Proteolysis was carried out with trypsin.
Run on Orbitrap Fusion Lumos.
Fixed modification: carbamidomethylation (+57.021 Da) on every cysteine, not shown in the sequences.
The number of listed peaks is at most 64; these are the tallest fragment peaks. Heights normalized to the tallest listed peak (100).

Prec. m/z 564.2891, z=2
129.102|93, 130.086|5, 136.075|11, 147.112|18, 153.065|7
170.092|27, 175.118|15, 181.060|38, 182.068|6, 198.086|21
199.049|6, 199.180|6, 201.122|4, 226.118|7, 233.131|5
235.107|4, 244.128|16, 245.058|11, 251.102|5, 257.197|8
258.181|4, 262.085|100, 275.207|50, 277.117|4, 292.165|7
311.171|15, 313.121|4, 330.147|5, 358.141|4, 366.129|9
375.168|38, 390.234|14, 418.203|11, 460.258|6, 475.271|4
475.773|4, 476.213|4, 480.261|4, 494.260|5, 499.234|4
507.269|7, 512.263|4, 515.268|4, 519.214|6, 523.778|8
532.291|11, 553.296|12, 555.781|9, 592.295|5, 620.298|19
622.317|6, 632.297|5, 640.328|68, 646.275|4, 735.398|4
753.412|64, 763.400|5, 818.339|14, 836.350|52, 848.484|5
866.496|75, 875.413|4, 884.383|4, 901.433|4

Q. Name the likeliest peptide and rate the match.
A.
1) NM(ox)LISYDKK (prob. 99%)

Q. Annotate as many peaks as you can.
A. y1-H2O = 129.102 | y1-NH3 = 130.086 | Imm-Y = 136.075 | y1 = 147.112 | b2-CH4SO = 198.086 | int(IS) = 201.122 | int(DK) = 244.128 | b2-NH3 = 245.058 | int(SY) = 251.102 | y2-H2O = 257.197 | y2-NH3 = 258.181 | b2 = 262.085 | y2 = 275.207 | b3-CH4SO = 311.171 | b3-NH3 = 358.141 | int(SYD) = 366.129 | b3 = 375.168 | y3 = 390.234 | y8-CH4SO 2+ = 475.271 | y8-CH4SO 2+ M+1 = 475.773 | y8 2+ = 507.269 | precursor-CH4SO 2+ = 532.291 | y4 = 553.296 | precursor-NH3 2+ = 555.781 | y5-H2O = 622.317 | y5 = 640.328 | y6-H2O = 735.398 | y6 = 753.412 | b7-NH3 = 836.350 | y7-H2O = 848.484 | y7 = 866.496

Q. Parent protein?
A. Aldehyde dehydrogenase (Fjoh_2967, A5FFM7), residues 488 to 496.

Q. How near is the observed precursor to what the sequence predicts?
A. The error is -5.0 ppm relative to the theoretical m/z of 564.2919.